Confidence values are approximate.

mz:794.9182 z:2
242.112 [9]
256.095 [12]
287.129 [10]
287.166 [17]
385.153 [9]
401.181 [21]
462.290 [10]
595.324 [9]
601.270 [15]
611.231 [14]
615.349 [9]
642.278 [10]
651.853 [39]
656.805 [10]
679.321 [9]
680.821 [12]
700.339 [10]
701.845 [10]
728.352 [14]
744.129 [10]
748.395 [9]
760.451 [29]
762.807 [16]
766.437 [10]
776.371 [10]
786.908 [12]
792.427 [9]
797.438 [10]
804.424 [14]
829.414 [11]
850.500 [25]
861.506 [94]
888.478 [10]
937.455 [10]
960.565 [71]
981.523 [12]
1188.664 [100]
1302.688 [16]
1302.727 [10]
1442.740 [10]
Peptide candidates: {"(cam)-TQNPMVTGTSVLGVK": "35%", "anything else": "65%"}
Measured neutral mass: 1587.822 Da
Fragment ions:
242.112 [9] none
256.095 [12] none
287.129 [10] none
287.166 [17] none
385.153 [9] none
401.181 [21] b3
462.290 [10] none
595.324 [9] none
601.270 [15] none
611.231 [14] none
615.349 [9] none
642.278 [10] none
651.853 [39] y13²⁺
656.805 [10] none
679.321 [9] none
680.821 [12] none
700.339 [10] none
701.845 [10] none
728.352 [14] b6
744.129 [10] none
748.395 [9] none
760.451 [29] y8
762.807 [16] none
766.437 [10] none
776.371 [10] none
786.908 [12] none
792.427 [9] none
797.438 [10] none
804.424 [14] none
829.414 [11] none
850.500 [25] none
861.506 [94] y9
888.478 [10] none
937.455 [10] none
960.565 [71] y10
981.523 [12] none
1188.664 [100] y12
1302.688 [16] none
1302.727 [10] y13
1442.740 [10] b14

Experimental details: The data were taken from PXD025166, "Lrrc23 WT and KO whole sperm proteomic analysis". Organism of origin: Mus musculus. The study asks how loss of LRRC23, a protein needed to stabilise the sperm axoneme, changes the sperm proteome. Whole sperm from Lrrc23 wild-type and knockout mice were compared by label-free proteomics, one run per genotype. Conditions of this sample: material: sperm; genotype: Lrrc23 knockout; extract: urea lysate, trypsin digest. The digestion used trypsin. The data come from timsTOF Pro.